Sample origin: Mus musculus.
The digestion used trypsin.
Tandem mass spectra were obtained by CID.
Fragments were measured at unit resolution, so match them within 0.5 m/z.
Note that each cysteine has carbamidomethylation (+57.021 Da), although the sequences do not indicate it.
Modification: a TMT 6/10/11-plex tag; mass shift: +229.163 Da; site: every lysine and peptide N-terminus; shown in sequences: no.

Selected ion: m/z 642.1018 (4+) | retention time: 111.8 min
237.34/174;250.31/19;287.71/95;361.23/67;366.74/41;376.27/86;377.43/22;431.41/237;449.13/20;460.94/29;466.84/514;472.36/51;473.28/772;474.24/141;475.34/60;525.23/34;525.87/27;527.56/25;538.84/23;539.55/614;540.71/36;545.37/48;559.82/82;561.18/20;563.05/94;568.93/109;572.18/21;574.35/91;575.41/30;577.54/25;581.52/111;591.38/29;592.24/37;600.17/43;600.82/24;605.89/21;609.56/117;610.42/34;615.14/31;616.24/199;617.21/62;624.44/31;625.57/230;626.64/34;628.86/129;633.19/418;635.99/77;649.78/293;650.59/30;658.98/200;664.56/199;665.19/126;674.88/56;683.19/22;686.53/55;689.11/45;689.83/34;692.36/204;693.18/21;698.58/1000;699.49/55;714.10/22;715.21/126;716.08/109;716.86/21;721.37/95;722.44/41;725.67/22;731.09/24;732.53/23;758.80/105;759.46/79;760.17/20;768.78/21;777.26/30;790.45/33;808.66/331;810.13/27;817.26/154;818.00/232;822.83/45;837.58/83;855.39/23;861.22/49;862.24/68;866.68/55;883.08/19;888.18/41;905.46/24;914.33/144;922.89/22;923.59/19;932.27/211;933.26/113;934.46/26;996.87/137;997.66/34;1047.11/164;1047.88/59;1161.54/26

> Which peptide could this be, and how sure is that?
  FPEEEAPSTVLSQSLFTPK: 99%

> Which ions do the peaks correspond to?
y2: 473.28
b6^2: 466.84
y13-18^2: 808.66
b10-18^2: 649.78
b5^2: 431.41
y9^2: 625.57
b6: 932.27
b10^2: 658.98
y2^2: 237.34
b6-18 or b15-18^2: 914.33
b16^2: 996.87
b11^2: 715.21
b9^2: 609.56
b6 13C: 933.26
y8^2: 568.93
b12^2: 758.80
y4: 721.37
y3^2: 287.71
y3: 574.35
y1: 376.27
y10^2: 674.88
y4 13C: 722.44
y1 13C: 377.43